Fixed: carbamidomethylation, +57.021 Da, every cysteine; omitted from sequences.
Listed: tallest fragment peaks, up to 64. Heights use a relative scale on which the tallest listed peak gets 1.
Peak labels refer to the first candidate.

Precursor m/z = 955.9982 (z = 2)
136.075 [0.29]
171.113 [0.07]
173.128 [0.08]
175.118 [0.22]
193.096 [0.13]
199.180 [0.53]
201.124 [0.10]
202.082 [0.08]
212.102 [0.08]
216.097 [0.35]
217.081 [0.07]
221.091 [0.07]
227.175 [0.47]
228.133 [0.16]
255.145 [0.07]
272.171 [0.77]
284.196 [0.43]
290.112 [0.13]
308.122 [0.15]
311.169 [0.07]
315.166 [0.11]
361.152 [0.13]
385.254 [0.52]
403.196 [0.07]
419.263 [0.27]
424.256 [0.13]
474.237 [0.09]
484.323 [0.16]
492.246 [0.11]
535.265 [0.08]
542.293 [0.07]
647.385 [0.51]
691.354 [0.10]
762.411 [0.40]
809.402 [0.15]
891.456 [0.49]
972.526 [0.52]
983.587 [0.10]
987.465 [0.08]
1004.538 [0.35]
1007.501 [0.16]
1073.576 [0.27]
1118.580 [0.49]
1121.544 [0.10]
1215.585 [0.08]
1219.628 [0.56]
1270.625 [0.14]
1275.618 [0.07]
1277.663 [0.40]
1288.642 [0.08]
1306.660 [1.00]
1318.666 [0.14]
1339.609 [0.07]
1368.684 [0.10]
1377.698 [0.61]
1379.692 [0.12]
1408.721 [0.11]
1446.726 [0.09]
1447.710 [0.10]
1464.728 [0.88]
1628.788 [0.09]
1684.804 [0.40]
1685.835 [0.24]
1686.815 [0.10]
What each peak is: 1306.66 [y11], 1464.73 [y13], 272.17 [y2], 1377.70 [y12], 1219.63 [y10], 199.18 [a2], 385.25 [y3], 647.39 [y5], 891.46 [y7], 1118.58 [y9], 227.18 [b2], 284.20 [b3], 762.41 [y6], 1684.80 [y15], 1004.54 [y8], 216.10 [internal-TN], 136.08 [imm Y], 175.12 [y1], 484.32 [y4], 228.13 [internal-NL], 308.12 [internal-GYS], 193.10 [internal-GY-28], 290.11 [internal-GYS-18], 1447.71 [y13-17], 1446.73 [y13-18], 1288.64 [y11-18], 171.11 [internal-LG], 221.09 [internal-GY], 255.15 [y2-17]
Peptide: LLGYSASTNLEDYVLPR
Certainty: 0.99
Formula: C86H135N21O28 | Monoisotopic mass: 1909.9785 Da | Matched intensity: 69% | Bond coverage: 15 of 16 | Protein match: DNA integrity scanning protein DisA (disA, A0ABN3ZKN8) | Location: 276-292 | Organism: Bacillus atrophaeus | Precursor neutral mass: 1909.982 Da
Likely also present: SIDTSMGFTPLAGVAMGTR, 2+, precursor 956.47. Ions: 201.12 [b2], 535.27 [y5], 691.35 [y7], 972.53 [y10], 1073.58 [y11], 1277.66 [y13]

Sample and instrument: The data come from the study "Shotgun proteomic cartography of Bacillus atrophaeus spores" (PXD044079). The sample was obtained from Bacillus atrophaeus ATCC 9372. Conditions of this sample: strain: ATCC 9372; material: spores; extract: SDS-PAGE single band, trypsin digest. Enzymatic digestion was performed using trypsin. These spectra were measured on Q Exactive HF.